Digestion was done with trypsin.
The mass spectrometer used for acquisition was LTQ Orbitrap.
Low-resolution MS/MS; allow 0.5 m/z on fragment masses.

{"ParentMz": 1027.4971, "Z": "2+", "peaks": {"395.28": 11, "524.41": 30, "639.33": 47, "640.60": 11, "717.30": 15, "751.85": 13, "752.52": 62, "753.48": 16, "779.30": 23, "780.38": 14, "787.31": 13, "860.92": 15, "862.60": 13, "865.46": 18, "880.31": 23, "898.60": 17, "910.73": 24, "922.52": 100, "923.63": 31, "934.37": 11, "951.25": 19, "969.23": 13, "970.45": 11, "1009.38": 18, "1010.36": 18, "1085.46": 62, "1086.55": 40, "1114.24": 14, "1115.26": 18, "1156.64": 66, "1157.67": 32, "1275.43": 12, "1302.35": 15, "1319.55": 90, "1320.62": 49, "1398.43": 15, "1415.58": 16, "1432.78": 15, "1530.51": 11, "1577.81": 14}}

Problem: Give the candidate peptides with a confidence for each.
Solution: FSVGSGSLYAYGILDEGYR [confident, 99%]

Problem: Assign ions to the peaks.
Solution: y3 (395.28) | y4 (524.41) | y5 (639.33) | y6 (752.52) | y7 (865.46) | y8 (922.52) | y9 (1085.46) | y10 (1156.64) | y11 (1319.55) | y12 (1432.78) | y16++ (860.92) | y17++ (910.73) | b9 (898.60) | b14 (1415.58) | b8-H2O or y12++ (717.30) | y6 13C (753.48) | y8 13C (923.63) | y9 13C (1086.55) | y10 13C (1157.67) | y11 13C (1320.62)

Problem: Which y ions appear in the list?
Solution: y3, y4, y5, y6, y7, y8, y9, y10, y11, y12, y16 and y17.

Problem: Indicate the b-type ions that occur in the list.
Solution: b9 and b14.

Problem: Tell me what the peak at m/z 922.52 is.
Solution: mz=922.52; ion=y8; description=the last 8 residues (GILDEGYR), charge 1+

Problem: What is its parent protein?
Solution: Proteasome subunit beta (Os06g0153800, Q0DEG7), residues 186 to 204 (shared; other genes: 3).